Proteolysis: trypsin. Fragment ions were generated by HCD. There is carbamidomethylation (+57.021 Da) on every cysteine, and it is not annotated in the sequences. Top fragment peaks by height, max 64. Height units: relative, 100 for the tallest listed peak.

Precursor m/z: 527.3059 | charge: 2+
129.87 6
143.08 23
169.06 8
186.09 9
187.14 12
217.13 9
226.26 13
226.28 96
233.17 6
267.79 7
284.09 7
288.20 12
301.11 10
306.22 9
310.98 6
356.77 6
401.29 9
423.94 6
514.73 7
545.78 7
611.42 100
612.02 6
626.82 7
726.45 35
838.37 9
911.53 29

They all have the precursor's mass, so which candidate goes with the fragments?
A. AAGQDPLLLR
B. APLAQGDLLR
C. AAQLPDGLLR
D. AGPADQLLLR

Best fit: A

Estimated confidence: confident
Assigned peaks: 143.08 b2 | 186.09 int GQ | 288.20 y2 | 301.11 int GQD | 306.22 y5^2 | 401.29 y3 | 611.42 y5 | 726.45 y6 | 911.53 y8